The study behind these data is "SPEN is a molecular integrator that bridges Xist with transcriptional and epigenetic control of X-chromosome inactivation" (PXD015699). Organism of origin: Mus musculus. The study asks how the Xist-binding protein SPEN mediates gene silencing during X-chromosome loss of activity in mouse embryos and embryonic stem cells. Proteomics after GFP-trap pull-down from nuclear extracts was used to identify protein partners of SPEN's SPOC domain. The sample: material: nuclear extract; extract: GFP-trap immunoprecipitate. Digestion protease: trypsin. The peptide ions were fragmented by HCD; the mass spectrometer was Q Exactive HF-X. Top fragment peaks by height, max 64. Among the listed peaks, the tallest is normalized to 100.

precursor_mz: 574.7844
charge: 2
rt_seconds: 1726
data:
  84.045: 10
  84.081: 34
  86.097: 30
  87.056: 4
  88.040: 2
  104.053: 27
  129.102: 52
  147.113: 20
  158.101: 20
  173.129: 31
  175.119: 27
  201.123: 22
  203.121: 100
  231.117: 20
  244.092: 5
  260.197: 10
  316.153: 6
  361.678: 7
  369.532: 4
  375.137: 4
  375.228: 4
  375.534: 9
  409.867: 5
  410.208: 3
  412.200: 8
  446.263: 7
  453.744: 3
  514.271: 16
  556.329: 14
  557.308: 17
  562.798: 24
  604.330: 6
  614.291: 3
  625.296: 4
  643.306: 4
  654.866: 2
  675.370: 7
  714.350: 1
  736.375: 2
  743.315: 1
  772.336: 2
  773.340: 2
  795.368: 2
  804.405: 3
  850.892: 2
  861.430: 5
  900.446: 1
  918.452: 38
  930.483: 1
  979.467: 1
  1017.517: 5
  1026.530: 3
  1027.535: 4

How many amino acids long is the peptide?
12 amino acid residues.

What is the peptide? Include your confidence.
MVGGEASAAVEK, 0.99

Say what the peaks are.
ion	m/z
y1 +K	147.113
y3 +VE	375.228
y4 +A	446.263
y6 +SA	604.330
y7 +A	675.370
y8 +E	804.405
y9 +G	861.430
y10 +G	918.452
y11 +V	1017.517
b2 +MV	231.117
y1-H2O	129.102
y10-H2O	900.446
a2	203.121
internal GGE	244.092
immonium E-H2O	84.045
immonium K-NH3	84.081
immonium M	104.053